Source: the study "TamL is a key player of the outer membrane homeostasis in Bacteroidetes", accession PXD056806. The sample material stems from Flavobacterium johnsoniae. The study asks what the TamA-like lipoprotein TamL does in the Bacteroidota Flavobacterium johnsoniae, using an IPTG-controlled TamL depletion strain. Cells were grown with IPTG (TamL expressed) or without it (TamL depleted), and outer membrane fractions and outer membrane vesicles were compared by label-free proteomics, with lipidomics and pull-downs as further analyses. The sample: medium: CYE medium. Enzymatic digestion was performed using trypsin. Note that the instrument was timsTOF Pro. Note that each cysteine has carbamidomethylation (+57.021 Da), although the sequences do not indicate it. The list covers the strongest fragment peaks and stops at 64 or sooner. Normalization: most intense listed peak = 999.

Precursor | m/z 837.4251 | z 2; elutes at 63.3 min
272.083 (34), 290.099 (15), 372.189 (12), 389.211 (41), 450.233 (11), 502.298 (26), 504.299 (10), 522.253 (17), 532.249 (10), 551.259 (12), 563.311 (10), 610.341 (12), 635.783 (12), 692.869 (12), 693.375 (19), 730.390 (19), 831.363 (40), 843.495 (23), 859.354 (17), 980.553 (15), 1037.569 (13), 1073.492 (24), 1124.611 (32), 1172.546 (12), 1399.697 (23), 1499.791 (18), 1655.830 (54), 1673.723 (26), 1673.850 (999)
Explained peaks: 389.21 (y3) | 502.30 (y4) | 843.50 (y7) | 980.55 (y8) | 1037.57 (y9) | 1124.61 (y10) | 1499.79 (y13) | 290.10 (b3) | 831.36 (b8) | 1073.49 (b10) | 1172.55 (b11) | 1399.70 (b13) | 372.19 (y3-NH3) | 610.34 (y11-H2O++) | 272.08 (b3-H2O) | 532.25 (b5-H2O) | 1673.85 (prec)
Hits:
#1 SSDFLSGHLEVLNQK, 99%
Calculated mass: 1672.8420 Da | Error: -3.8 ppm | Intensity explained: 86% | Bond coverage: 10 of 14 | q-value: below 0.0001 | Source protein: Efflux transporter, outer membrane factor (OMF) lipoprotein, NodT family (SAMN05444388_104346, A0A1M5MXX9) | Residues: 281-295 | Organism: Flavobacterium johnsoniae